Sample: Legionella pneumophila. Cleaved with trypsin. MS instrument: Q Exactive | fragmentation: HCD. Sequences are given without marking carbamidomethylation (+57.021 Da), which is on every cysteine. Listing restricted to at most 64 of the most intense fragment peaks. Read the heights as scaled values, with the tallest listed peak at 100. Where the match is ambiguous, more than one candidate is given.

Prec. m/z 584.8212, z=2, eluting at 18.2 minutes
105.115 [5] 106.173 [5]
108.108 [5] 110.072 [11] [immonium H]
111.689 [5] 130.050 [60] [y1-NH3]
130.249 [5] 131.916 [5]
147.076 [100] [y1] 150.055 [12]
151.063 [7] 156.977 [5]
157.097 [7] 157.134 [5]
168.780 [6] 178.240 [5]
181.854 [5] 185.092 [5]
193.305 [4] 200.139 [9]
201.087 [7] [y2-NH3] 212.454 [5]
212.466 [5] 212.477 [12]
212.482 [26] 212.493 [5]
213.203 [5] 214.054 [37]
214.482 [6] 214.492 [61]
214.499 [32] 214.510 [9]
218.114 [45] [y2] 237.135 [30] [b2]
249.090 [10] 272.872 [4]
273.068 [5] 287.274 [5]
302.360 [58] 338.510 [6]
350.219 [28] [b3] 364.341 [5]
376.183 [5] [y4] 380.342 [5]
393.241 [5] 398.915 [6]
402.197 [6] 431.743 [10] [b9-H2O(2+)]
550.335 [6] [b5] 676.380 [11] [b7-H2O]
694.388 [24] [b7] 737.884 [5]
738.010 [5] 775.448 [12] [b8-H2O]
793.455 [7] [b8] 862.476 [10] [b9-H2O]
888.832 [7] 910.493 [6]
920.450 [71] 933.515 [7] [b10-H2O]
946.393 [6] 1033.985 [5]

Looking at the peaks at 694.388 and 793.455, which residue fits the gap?
For a gap of 99.067, the match is valine (V), with residue mass 99.068.

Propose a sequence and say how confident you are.
* VHIVTGSVSAAQ: confident

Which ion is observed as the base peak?
The peak at m/z 147.076 is assigned to y1, which represents the last residue (Q), charge 1+.

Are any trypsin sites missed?
Zero.